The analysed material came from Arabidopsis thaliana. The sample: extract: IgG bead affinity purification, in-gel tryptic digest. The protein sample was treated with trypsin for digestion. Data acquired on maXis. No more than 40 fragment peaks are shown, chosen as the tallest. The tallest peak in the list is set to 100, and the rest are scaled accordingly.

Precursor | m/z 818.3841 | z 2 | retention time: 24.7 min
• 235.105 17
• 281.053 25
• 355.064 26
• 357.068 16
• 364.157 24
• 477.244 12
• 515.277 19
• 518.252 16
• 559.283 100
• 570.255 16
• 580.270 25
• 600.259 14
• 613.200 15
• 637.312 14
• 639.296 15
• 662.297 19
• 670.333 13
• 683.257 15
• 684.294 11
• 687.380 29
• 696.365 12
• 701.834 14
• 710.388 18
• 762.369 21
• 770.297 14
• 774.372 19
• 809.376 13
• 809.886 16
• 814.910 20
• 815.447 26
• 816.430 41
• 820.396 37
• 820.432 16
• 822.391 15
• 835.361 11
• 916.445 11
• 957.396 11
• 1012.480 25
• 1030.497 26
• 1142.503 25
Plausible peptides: {"SFELENNDKPAESR": 0.99}
Modifications: none; Formula: C68H106N20O27; Error: +0.0 ppm; Share of listed intensity explained: 37%; Bonds covered: 7 of 13; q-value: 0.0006; Precursor neutral mass: 1634.754 Da; Peptide ends: one end was not made by the enzyme
Peak annotations: 559.283 y5; 687.380 y6; 916.445 y8; 1030.497 y9; 580.270 y10(2+); 235.105 b2; 364.157 b3; 1012.480 y9-H2O; 1142.503 y10-NH3; 809.376 prec-H2O(2+); 809.886 prec-NH3(2+)